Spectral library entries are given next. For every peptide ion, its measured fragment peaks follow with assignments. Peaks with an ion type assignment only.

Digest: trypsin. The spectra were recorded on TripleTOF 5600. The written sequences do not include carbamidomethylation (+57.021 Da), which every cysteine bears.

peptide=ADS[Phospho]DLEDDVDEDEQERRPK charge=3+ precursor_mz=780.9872
pic 2340.96 / 100 (precursor);
pic 880.39 / 39 (y14^2);
pic 1630.73 / 30 (y13);
pic 1872.87 / 12 (y15);
pic 484.21 / 10 (b5-H3PO4);
pic 1186.58 / 9 (y9);
pic 1741.77 / 9 (y14-H2O);
pic 613.25 / 9 (b6-H3PO4);
pic 371.12 / 8 (b4-H3PO4);
pic 471.76 / 8 (y7^2);
pic 1515.69 / 7 (y12);
pic 1028.94 / 7 (y17-H3PO4^2);
pic 1400.66 / 6 (y11);
pic 1301.62 / 6 (y10);
pic 469.10 / 4 (b4);
pic 159.08 / 3 (a2);
pic 256.09 / 3 (b3-H3PO4);
pic 278.69 / 3 (y4^2);
pic 342.09 / 3 (internal-EDD-H2O);
pic 360.10 / 3 (internal-EDD);
pic 1077.93 / 3 (y17^2);
pic 1086.46 / 3 (y18-H3PO4^2)
Reliability: 99%